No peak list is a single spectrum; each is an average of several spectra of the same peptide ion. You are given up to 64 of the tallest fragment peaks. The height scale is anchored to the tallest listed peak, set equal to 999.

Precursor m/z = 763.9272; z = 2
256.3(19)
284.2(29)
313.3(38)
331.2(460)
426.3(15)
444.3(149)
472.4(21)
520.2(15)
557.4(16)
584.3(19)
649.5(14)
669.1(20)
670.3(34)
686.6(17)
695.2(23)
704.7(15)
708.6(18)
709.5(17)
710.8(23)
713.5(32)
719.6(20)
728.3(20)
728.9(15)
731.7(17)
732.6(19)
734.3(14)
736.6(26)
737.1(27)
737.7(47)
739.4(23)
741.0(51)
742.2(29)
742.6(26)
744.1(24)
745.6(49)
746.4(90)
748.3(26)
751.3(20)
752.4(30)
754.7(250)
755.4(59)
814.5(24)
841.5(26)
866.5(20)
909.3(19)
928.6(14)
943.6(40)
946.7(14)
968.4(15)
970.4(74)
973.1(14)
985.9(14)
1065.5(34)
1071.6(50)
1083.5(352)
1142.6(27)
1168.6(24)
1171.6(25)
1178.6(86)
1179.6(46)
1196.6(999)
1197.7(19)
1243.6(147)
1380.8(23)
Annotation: 331.2: y2 +RR; 444.3: y3 +I; 557.4: y4 +L; 814.5: y6 +QE; 841.5: b8; 970.4: b9 +E; 1083.5: b10 +L; 1196.6: b11 +I; 313.3: y2-H2O; 1065.5: b10-H2O; 1178.6: b11-H2O; 1168.6: a11; 754.7: prec-H2O++; 1197.7: b11 isotope
Peptide: E[Glu->pyro-Glu]AMSAKLQELIRR
P(correct): 99%
From protein: Probable ADP-ribosylation factor-binding protein C25H2.16c (SPBC25H2.16c, P87157) | Residues whose order the peaks leave open: E1-L7

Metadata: Taxonomy: Schizosaccharomyces pombe. The technique used to fragment the peptides was CID. Low-resolution MS/MS; allow 0.5 m/z on fragment masses.